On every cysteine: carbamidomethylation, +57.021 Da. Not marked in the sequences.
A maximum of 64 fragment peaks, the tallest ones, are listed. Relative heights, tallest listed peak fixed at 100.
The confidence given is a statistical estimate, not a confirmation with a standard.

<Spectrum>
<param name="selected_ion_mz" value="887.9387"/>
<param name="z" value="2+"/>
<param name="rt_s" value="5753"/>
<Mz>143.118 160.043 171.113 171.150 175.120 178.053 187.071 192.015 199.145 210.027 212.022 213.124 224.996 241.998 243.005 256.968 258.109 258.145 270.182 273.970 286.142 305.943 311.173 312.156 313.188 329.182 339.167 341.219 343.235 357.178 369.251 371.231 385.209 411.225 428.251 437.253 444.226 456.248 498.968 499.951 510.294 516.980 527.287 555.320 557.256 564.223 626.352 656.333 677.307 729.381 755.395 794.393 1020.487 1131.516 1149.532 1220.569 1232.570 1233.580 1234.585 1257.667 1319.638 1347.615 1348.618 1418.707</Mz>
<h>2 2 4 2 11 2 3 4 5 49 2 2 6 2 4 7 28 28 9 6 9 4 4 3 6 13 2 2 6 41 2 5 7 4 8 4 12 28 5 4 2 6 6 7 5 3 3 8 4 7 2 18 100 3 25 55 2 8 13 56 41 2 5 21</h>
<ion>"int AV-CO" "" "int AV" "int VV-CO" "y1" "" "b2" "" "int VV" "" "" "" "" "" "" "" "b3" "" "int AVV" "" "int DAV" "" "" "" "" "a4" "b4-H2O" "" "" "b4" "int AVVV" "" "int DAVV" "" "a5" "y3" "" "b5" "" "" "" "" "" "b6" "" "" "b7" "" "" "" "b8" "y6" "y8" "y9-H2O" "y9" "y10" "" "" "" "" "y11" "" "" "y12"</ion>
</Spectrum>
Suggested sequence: ADAVVVAEPEPMEYVR [very strong]
Formula: C78H123N19O26S
Share of listed intensity explained: 61%
Cleavages seen: 10 of 15
Observed mass: 1773.863 Da
Specificity: one end was not made by the enzyme
Stretches of unproven order: A1-D2, P9-E10, P11-E13, Y14-V15

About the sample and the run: Digestion: trypsin. The peptides were measured on Q Exactive.